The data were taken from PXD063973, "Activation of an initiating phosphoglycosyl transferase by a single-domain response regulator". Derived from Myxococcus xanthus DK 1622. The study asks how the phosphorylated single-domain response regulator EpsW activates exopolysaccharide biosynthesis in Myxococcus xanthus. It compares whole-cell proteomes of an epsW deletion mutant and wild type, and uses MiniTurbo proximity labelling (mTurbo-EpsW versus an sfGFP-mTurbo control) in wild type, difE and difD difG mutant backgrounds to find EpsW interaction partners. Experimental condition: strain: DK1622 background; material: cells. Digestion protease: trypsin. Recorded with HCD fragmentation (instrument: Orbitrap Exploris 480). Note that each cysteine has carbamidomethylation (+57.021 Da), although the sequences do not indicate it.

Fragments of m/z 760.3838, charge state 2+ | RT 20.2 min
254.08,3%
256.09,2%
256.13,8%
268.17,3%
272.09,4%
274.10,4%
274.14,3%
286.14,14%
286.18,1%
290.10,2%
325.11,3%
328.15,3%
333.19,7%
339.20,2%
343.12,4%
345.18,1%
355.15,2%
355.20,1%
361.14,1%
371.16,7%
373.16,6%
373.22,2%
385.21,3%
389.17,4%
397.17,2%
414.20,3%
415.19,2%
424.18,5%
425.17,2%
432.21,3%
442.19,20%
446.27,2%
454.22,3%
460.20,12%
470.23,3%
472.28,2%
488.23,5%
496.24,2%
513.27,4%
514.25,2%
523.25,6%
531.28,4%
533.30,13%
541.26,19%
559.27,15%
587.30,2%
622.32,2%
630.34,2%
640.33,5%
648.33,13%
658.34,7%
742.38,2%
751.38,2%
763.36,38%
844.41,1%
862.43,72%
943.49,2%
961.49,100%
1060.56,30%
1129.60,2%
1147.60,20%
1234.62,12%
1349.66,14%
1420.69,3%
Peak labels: y3 (333.19); y4 (446.27); y5 (533.30); y6 (648.33); y7 (763.36); y8 (862.43); y9 (961.49); y10 (1060.56); y11 (1147.60); y12 (1234.62); y13 (1349.66); y14 (1420.69); b3 (286.14); b5 (460.20); b6 (559.27); b7 (658.34); y9-18 (943.49); b5-18 (442.19); b6-18 (541.26); b7-18 (640.33); a5 (432.21); a6 (531.28); prec-18(2+) (751.38); ADS-18 internal (256.09); SSV-18 internal (256.13); SVV-18 internal (268.17); DSS-18 internal (272.09); ADS internal (274.10); SSV internal (274.14); SVV internal (286.18); DSS internal (290.10); ADSS internal (361.14)
Peptide: VADSSVVVDDSITGR [confident]
Mods: none; Backbone bonds with an ion: 12 of 14; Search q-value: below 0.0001; Taxon: Myxococcus xanthus; Residues whose order the peaks leave open: T13-R15